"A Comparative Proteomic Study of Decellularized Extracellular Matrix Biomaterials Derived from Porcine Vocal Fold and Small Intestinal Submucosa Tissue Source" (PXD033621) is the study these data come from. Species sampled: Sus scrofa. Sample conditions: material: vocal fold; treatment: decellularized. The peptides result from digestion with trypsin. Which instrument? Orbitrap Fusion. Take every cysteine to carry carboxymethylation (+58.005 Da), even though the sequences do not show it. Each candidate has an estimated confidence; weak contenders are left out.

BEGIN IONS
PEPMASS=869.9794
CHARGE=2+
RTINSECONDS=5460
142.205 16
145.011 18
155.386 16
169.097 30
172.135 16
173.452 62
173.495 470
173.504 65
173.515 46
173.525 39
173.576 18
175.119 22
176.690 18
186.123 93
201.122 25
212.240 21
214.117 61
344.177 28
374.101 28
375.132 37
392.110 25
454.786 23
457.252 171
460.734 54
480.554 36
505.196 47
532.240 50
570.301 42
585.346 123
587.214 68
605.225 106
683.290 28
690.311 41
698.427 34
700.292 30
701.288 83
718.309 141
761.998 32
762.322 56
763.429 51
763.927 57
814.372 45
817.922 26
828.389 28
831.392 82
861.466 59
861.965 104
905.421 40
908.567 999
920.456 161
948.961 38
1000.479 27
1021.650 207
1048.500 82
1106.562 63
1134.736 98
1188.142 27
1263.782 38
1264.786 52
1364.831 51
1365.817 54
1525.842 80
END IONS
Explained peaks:
- 175.119: y1
- 186.123: a2
- 214.117: b2
- 374.101: CTE-18 internal
- 375.132: b3
- 392.110: CTE internal
- 454.786: y8(2+)
- 457.252: y4
- 505.196: CTEL internal
- 585.346: y5
- 587.214: b5-18
- 605.225: b5
- 690.311: a6
- 698.427: y6
- 700.292: b6-18
- 701.288: b6-17
- 718.309: b6
- 763.429: y13(2+)
- 763.927: y13(2+) isotope
- 814.372: b7-17
- 831.392: b7
- 861.466: precursor-17(2+)
- 861.965: precursor-17(2+) isotope
- 908.567: y8
- 1021.650: y9
- 1134.736: y10
- 1263.782: y11
- 1264.786: y11 isotope
- 1364.831: y12
- 1525.842: y13
Shortlist:
1. NVCTELLPLIKPQGR - very strong
Mods: only the fixed ones | Chemical formula: C76H131N21O23S | Theoretical neutral mass: 1737.9447 Da | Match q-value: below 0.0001 | Residues the ladder does not order: N1-V2, P8-L9, P12-G14